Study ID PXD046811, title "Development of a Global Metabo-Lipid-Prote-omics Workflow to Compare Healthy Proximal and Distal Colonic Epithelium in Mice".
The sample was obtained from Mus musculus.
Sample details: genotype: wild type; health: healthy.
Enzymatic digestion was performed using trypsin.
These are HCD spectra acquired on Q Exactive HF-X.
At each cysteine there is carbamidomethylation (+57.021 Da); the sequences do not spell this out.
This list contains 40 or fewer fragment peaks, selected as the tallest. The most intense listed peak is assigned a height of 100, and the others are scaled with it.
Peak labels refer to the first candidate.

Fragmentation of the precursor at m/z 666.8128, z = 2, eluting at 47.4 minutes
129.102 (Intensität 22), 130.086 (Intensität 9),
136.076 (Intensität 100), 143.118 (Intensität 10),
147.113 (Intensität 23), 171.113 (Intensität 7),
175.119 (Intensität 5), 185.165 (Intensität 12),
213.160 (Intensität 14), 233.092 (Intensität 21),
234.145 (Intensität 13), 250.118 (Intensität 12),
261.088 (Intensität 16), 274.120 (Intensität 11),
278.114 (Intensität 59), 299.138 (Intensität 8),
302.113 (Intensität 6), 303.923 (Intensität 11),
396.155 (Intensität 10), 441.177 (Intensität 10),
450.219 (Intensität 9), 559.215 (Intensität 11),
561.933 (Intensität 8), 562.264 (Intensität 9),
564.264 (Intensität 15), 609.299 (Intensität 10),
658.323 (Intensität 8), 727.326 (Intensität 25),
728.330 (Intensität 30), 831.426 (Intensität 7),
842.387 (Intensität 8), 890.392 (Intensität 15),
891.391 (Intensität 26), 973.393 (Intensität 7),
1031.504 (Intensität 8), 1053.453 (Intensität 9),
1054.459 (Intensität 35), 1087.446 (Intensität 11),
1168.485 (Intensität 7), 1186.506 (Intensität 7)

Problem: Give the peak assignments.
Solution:
147.113: y1
129.102: y1-H2O
1087.446: b9
274.120: a2
609.299: y10++
130.086: y1-NH3
1031.504: y9
973.393: b8
1186.506: b10
1168.485: b10-H2O
302.113: b2

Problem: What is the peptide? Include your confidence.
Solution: DWDEVRGDNVK 0.99
Probable second peptide in the scan: YNYYYNTDSK/2 at m/z 665.79, with y2 234.145, b2 278.114, b3 441.177, y4 450.219, y5 564.264, y6 727.326, y7 890.392, y8 1053.453